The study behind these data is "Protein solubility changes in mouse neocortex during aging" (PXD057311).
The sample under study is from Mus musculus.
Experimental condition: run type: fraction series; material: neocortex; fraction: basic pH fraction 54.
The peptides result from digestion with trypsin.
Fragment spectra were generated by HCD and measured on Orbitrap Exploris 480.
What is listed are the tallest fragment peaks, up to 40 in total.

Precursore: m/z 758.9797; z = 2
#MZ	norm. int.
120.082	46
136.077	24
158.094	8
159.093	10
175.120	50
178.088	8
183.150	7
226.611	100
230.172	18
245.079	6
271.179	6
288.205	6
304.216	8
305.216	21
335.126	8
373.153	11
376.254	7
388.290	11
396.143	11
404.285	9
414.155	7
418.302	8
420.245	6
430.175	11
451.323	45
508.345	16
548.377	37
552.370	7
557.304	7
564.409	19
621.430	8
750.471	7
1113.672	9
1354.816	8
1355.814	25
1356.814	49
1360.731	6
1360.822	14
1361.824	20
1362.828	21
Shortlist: {"(tmtpro)-VIQQILETLR": "90%"}
Formula: C62[13C]7H122N16[15N]2O19
Error: +9.2 ppm
Explained intensity: 17%
Bond coverage: 3 of 9
Source protein: Myosin phosphatase Rho-interacting protein (Mprip, Q5SWZ5)
Species: Mus musculus
Peak labels:
175.120 y1
288.205 y2
1113.672 y9
404.285 b1
158.094 y1-NH3
271.179 y2-NH3
750.471 precursor-NH3^2
305.216 intact tag